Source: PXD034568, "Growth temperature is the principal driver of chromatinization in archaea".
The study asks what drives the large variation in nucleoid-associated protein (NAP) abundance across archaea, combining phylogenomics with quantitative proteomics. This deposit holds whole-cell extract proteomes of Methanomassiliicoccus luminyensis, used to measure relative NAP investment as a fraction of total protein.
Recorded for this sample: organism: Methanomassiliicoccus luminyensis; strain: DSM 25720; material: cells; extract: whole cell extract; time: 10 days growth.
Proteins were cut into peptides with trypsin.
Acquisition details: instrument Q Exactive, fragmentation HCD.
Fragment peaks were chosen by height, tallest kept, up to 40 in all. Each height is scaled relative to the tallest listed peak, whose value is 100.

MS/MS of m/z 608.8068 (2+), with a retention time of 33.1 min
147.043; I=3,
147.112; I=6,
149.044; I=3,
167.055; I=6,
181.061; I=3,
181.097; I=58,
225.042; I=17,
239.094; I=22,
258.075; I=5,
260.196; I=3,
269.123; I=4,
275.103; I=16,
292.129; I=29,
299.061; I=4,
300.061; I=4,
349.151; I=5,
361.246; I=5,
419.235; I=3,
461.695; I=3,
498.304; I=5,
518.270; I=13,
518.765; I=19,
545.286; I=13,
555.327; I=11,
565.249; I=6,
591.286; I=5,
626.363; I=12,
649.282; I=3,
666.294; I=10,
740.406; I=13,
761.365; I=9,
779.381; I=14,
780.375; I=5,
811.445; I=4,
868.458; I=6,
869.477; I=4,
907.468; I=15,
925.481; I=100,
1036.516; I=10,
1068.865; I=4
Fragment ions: 147.112 y1, 260.196 y2, 361.246 y3, 498.304 y4, 555.327 y5, 626.363 y6, 740.406 y7, 811.445 y8, 868.458 y9, 925.481 y10, 292.129 b2, 349.151 b3, 907.468 y10-H2O, 1036.516 y11-NH3, 518.270 y11-H2O²⁺, 518.765 y11-NH3²⁺, 275.103 b2-NH3
Candidates, best first:
1. YQGGANAGHTIK - 99%
Modifications: none
Chemical formula: C52H81N17O17
Error: -0.5 ppm
Intensity explained: 57%
Backbone bonds with an ion: 10 of 11
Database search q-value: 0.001
Protein: Adenylosuccinate synthetase (purA, R9T7D2)
Location: 33-44
Observed mass: 1215.599 Da
Order not shown by the fragments: Y1-Q2